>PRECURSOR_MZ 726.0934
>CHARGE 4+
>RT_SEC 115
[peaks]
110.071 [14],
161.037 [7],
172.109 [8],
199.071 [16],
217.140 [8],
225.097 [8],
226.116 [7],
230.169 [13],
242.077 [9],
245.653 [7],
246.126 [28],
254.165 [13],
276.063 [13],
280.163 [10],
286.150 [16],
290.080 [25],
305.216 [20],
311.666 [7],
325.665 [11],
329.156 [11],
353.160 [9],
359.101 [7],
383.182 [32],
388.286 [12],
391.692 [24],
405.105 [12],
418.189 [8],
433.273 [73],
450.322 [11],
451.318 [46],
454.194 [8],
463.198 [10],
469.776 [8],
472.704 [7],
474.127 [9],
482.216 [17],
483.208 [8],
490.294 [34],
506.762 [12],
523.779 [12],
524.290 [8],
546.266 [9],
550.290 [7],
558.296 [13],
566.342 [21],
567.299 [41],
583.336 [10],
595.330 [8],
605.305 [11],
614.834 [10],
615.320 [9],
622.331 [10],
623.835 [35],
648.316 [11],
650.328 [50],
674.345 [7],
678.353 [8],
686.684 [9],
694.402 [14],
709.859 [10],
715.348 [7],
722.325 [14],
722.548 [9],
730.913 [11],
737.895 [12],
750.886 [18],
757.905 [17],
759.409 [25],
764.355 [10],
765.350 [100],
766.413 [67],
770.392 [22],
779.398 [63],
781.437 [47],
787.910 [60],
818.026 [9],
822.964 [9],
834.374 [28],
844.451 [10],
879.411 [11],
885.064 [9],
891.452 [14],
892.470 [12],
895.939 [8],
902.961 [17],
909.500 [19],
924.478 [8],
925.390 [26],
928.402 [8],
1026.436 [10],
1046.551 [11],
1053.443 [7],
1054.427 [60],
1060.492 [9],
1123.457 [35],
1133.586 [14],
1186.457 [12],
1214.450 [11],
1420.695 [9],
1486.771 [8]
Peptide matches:
#1 [TMTpro]-QGC[Carbamidomethyl]DC[Carbamidomethyl]EC[Carbamidomethyl]LGGGR[Deamidated]ISHQSQDK[TMTpro] [fairly confident, 90%]
Formula: C103[13C]14H191N33[15N]4O42S3
Calculated mass: 2900.3461 Da
Mass error: -0.5 ppm
Matched intensity: 56%
Bonds covered: 17 of 19
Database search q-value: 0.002
Species: Homo sapiens
Assigned peaks:
110.071 H immonium
225.097 SH internal
276.063 C[Carbamidomethyl]D internal
290.080 C[Carbamidomethyl]E internal
305.216 whole tag
329.156 GGGR[Deamidated] internal
405.105 DC[Carbamidomethyl]E internal
433.273 b1
451.318 y1
490.294 b2
523.779 y6(2+)
558.296 y7-H2O(2+)
566.342 y2
567.299 y7(2+)
614.834 y8-H2O(2+)
615.320 y8-NH3(2+)
622.331 a3
623.835 y8(2+)
650.328 b3
694.402 y3
750.886 y11-NH3(2+)
759.409 y11(2+)
765.350 b4
779.398 y12-NH3(2+)
781.437 y4
787.910 y12(2+)
844.451 y13(2+)
892.470 y5-NH3
909.500 y5
924.478 y14(2+)
925.390 b5
928.402 b14(2+)
1046.551 y6
1054.427 b6
1060.492 y16-NH3(2+)
1133.586 y7
1186.457 a7
1214.450 b7

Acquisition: organism=Homo sapiens. Post-mortem spinal cord tissue from C9orf72 ALS patients treated with the antisense oligonucleotide BIIB078, untreated C9orf72 ALS cases and controls was profiled by global proteomics to assess target engagement and proteome changes. Samples were TMT-multiplexed in two batches, each fractionated offline by high-pH reversed-phase chromatography. enzyme=trypsin. Instrument: Orbitrap Astral; fragmentation: HCD.